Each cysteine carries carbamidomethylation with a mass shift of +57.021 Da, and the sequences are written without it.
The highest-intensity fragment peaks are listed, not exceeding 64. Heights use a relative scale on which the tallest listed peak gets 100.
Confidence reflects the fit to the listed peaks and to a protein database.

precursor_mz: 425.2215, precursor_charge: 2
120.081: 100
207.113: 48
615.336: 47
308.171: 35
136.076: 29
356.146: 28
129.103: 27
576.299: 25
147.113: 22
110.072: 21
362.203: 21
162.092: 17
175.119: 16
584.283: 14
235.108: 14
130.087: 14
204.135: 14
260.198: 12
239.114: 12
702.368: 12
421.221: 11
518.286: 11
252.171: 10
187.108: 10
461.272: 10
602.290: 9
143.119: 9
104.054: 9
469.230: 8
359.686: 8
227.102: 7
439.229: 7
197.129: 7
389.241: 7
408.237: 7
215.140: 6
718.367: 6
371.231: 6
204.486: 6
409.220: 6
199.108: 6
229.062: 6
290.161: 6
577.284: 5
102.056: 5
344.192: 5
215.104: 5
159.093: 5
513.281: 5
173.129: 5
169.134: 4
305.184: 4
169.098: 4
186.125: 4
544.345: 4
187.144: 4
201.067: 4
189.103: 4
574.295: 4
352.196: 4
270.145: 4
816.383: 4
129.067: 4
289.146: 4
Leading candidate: FSPEELK
ID confidence: 0.99
Runners-up: none in contention
Molecular formula: C39H60N8O13 | Theoretical neutral mass: 848.4280 Da | Share of listed intensity explained: 51% | Backbone bonds with an ion: 6 of 6 | Species: Homo sapiens | Neutral mass: 848.428 Da | Specificity: one end was not made by the enzyme | Residues the ladder does not order: none
Peak assignments: imm(F) 120.081, a2 207.113, y5 615.336, y5^2 308.171, int. PEE 356.146, y1-H2O 129.103, y1 147.113, b2 235.108, y1-NH3 130.087, y2 260.198, y6 702.368, y4 518.286, int. PEEL 469.230, int. PE 227.102, y3 389.241, y3-H2O 371.231, int. PE-CO 199.108, imm(E) 102.056

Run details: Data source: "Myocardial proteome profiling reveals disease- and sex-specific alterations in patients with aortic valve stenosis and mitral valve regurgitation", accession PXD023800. The sample under study is from Homo sapiens. Digest: trypsin. Tandem mass spectra were obtained by HCD.